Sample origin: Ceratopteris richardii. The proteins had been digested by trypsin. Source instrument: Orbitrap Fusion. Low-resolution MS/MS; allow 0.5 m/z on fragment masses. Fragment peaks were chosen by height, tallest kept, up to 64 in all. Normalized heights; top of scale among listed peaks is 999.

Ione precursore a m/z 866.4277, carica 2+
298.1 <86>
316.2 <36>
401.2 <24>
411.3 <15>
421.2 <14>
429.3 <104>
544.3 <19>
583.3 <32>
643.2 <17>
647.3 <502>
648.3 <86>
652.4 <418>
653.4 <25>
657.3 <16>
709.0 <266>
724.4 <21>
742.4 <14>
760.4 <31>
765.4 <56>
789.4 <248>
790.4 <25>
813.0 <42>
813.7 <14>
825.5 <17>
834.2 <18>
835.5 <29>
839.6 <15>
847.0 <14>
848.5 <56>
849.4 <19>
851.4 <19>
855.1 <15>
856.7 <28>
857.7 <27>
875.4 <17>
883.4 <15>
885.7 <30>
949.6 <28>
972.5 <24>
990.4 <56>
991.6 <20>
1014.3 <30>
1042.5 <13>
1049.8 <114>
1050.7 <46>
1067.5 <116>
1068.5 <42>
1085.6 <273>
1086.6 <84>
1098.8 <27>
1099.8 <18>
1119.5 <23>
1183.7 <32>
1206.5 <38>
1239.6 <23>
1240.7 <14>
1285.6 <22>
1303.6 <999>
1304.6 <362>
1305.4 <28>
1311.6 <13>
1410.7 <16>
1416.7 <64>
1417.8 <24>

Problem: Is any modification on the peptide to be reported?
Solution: Yep: oxidation on M14.

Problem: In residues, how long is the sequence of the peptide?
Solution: It contains 15 residues.

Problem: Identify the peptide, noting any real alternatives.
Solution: TTILPSEDDIPEVM[Oxidation]R
Probability: 0.99

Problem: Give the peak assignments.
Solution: 1303.6 [y11], 647.3 [y5], 652.4 [y11++], 1304.6 [y11 isotope], 1085.6 [b10], 709.0 [y12++], 1067.5 [b10-H2O], 429.3 [b4], 648.3 [y5 isotope], 298.1 [b3-H2O], 1086.6 [b10 isotope], 1416.7 [y12], 765.4 [y13++], 990.4 [y8], 1068.5 [b10-H2O isotope], 1206.5 [y10], 316.2 [b3], 760.4 [y6], 401.2 [a4], 1417.8 [y12 isotope], 1119.5 [y9], 1285.6 [y11-H2O], 724.4 [b7-H2O], 991.6 [y8 isotope], 1410.7 [b13], 411.3 [b4-H2O], 421.2 [y3], 1311.6 [b12]

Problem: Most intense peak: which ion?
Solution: m/z 1303.6 is identified as y11, representing the last 11 residues (PSEDDIPEVMR), charge 1+.

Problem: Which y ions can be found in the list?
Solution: y3, y5, y6, y8, y9, y10, y11, y12 and y13.